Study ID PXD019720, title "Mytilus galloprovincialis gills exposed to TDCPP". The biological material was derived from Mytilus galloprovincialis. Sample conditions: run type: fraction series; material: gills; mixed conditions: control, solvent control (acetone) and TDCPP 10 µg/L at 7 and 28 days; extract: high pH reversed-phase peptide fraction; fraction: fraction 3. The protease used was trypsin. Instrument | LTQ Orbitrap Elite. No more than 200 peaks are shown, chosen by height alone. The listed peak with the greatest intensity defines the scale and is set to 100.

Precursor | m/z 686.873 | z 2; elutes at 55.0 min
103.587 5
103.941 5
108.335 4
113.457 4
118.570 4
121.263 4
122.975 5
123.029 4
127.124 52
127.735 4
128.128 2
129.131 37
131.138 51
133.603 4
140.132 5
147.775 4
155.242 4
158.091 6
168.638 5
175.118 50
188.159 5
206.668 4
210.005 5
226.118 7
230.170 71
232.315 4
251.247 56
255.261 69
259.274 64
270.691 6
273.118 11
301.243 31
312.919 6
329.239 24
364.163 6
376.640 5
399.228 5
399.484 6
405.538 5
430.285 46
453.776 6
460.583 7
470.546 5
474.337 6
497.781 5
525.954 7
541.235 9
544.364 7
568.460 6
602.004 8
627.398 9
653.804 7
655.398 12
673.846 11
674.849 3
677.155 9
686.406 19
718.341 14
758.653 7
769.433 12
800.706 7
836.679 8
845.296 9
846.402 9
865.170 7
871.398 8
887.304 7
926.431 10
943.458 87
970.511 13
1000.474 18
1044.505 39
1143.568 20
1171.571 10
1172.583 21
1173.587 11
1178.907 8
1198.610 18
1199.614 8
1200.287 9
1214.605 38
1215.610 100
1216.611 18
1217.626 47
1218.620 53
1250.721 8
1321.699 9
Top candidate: (tmt)-VTPQNSNLDR (confidence 0.99)
Mods: a TMT 6/10/11-plex tag on the N-terminus
Chemical formula: C54[13C]4H98N17[15N]O20
Monoisotopic mass: 1371.7309 Da
Matched intensity: 42%
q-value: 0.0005
Neutral mass: 1371.731 Da
Residues the ladder does not order: S6-N7, L8-D9
What each peak is:
127.124 → reporter ion
128.128 → reporter ion
129.131 → reporter ion
131.138 → reporter ion
158.091 → y1-NH3
175.118 → y1
230.170 → whole tag
273.118 → y2-NH3
301.243 → a1
329.239 → b1
430.285 → b2
541.235 → internal PQNSN
627.398 → a4
655.398 → b4
718.341 → y6
769.433 → b5
846.402 → y7
926.431 → y8-NH3
943.458 → y8
970.511 → b7
1044.505 → y9
1198.610 → b9
1199.614 → b9 iso1